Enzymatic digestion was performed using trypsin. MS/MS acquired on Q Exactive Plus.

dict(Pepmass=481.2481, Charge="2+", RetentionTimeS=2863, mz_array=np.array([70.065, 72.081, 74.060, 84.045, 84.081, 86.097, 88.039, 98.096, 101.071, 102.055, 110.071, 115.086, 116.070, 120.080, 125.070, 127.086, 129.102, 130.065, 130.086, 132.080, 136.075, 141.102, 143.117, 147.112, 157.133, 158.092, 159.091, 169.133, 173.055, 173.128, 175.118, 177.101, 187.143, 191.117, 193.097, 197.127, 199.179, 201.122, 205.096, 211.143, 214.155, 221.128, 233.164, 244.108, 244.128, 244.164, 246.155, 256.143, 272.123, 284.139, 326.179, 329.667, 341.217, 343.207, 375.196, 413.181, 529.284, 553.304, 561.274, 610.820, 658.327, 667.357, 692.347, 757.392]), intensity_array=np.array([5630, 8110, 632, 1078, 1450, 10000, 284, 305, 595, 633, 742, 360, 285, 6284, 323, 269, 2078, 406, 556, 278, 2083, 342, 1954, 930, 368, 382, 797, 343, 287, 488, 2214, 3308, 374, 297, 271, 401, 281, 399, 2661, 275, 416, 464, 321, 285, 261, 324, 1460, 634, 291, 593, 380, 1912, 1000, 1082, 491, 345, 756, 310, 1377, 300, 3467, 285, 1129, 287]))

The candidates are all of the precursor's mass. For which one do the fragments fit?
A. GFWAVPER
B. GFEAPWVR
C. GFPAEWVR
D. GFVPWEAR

D, that is, GFVPWEAR.

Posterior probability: 99%
Labelled peaks: y1 +R = 175.118, y2 +A = 246.155, y3 +E = 375.196, y4 +W = 561.274, y5 +P = 658.327, y5^2 = 329.667, y6 +V = 757.392, b2 +GF = 205.096, y1-NH3 = 158.092, a2 = 177.101, internal-VP-CO = 169.133, internal-VP = 197.127, internal-PW-CO = 256.143, internal-PW = 284.139, internal-PWE = 413.181, immonium P = 70.065, immonium V = 72.081, immonium E-H2O = 84.045, immonium E = 102.055, immonium F = 120.080, immonium W = 159.091